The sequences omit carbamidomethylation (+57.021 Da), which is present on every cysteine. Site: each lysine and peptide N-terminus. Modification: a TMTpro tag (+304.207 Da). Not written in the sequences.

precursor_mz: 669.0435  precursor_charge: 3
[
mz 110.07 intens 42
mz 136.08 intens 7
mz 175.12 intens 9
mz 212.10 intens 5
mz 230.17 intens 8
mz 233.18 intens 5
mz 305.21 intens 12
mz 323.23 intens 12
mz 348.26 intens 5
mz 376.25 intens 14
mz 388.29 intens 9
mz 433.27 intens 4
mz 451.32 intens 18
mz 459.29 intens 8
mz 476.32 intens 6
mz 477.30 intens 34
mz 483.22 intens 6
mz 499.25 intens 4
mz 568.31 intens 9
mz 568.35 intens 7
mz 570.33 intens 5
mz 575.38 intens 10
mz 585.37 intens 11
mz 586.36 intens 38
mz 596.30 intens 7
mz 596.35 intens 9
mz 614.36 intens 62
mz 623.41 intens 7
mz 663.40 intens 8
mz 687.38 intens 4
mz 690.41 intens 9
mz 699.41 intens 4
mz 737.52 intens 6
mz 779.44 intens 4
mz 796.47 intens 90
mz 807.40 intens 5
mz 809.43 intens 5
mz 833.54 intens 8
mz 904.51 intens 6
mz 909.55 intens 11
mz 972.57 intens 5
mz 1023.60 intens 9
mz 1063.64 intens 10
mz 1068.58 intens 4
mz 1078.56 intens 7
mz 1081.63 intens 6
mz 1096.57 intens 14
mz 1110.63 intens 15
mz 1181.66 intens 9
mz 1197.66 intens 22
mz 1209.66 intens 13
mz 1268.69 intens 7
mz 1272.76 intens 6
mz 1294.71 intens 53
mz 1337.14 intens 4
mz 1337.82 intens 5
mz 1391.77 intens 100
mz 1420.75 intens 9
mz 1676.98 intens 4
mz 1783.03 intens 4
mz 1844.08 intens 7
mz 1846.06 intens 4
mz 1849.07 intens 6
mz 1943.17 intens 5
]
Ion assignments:
110.07  immonium H
175.12  y1
212.10  internal-PN
305.21  tag ion
348.26  a1
376.25  b1
459.29  b2-H2O
477.30  b2
483.22  internal-PPSSN
499.25  internal-PSSNL
568.35  y5-NH3
585.37  y5
586.36  a3
596.30  internal-PPSSNL
596.35  b3-H2O
614.36  b3
687.38  y13-H2O++
699.41  y6
779.44  y7-NH3
796.47  y7
909.55  y8
1023.60  y9
1068.58  a8
1078.56  b8-H2O
1096.57  b8
1110.63  y10
1181.66  a9
1197.66  y11
1209.66  b9
1294.71  y12
1391.77  y13
1420.75  b11
What it could be: {"ATHPPSSNLPNPLLSR": 0.99}
PTMs: only the fixed ones
Precursor error: +0.5 ppm
Intensity explained: 74%
Backbone bonds with an ion: 12 of 15
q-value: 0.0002
Species: Rattus norvegicus
Precursor neutral mass: 2004.109 Da
Residues the ladder does not order: P12-S15

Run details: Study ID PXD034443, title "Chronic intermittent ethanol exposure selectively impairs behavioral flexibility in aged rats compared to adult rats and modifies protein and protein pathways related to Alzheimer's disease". Taxonomy: Rattus norvegicus. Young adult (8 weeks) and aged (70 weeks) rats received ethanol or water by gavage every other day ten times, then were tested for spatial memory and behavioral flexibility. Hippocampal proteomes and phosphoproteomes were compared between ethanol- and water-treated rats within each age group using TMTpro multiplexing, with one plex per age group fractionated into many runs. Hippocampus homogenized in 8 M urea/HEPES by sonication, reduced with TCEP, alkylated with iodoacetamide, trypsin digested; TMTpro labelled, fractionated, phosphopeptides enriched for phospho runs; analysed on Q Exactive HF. Sample conditions: material: hippocampus; time: aged (70 weeks old at start); tmt mix: ethanol gavage and water gavage rats; fraction: 8. Peptides were produced with trypsin as the protease. The experiment used Q Exactive HF as its mass spectrometer.